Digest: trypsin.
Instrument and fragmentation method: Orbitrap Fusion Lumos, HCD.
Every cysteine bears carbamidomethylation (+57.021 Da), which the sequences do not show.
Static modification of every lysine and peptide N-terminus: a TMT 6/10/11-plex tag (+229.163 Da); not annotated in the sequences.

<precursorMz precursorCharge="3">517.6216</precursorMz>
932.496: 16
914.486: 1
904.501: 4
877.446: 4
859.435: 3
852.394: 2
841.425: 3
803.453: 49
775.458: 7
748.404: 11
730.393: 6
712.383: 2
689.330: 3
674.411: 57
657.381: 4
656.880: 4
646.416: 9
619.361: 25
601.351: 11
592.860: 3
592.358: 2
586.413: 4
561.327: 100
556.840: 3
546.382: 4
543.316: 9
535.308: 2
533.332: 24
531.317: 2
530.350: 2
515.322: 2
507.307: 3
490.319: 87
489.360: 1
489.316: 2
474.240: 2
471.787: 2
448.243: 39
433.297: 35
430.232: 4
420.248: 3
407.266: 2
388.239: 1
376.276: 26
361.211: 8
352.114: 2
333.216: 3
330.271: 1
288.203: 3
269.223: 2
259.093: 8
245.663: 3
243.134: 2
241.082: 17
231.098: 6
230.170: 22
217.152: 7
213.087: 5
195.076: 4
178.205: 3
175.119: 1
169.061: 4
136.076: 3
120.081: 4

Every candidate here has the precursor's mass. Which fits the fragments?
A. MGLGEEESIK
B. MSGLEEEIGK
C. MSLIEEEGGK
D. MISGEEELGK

C

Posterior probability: 0.99
Assignments:
561.327  b3
490.319  y3
674.411  b4
803.453  b5
448.243  b2
433.297  y2
376.276  y1
619.361  y4
533.332  a3
230.170  intact tag
241.082  int(EE-H2O)
932.496  b6
748.404  y5
601.351  y4-H2O
543.316  b3-H2O
646.416  a4
361.211  b1
259.093  int(EE)
217.152  y2++
775.458  a5
730.393  y5-H2O
231.098  int(EE-CO)
904.501  a6
877.446  y6
430.232  b2-H2O
859.435  y6-H2O
420.248  a2
245.663  y3++
333.216  a1
243.134  int(IE)
914.486  b6-H2O